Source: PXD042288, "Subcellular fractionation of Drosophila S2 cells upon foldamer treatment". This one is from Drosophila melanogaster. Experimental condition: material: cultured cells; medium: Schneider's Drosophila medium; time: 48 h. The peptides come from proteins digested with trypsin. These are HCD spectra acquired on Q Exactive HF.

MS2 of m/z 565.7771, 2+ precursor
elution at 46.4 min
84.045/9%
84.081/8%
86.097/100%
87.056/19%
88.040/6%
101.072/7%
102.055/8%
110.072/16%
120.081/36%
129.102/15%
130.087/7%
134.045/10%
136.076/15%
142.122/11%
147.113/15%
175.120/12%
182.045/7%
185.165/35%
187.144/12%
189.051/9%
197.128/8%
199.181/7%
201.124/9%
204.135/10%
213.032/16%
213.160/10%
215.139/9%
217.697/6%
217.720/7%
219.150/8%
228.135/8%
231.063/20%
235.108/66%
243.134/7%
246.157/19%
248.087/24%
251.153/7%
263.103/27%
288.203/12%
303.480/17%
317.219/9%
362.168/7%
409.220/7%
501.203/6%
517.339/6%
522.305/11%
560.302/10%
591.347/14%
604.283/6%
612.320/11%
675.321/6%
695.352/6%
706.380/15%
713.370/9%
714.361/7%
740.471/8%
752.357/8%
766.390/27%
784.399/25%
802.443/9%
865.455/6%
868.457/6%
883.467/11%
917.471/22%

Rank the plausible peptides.
#1 DFVLHTAVND - 99%

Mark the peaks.
- immonium L/I, 86.097
- immonium N, 87.056
- a1, 88.040
- immonium H, 110.072
- immonium F, 120.081
- y1, 134.045
- int(VL-28), 185.165
- int(VL), 213.160
- y2-17, 231.063
- a2, 235.108
- y2, 248.087
- int(LH), 251.153
- b2, 263.103
- b3, 362.168
- int(HTAV), 409.220
- b5, 612.320
- b6-18, 695.352
- b6, 713.370
- y7-17, 752.357
- b7-18, 766.390
- b7, 784.399
- b8-18, 865.455
- y8, 868.457
- b8, 883.467

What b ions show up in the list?
b2, b3, b5, b6, b7 and b8.

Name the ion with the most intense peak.
The ion immonium L/I accounts for m/z 86.097: the immonium ion of leucine or isoleucine.

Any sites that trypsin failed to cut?
The peptide contains none.

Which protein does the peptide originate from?
Voltage-dependent anion-selective channel (porin, Q94920), residues 176 to 185.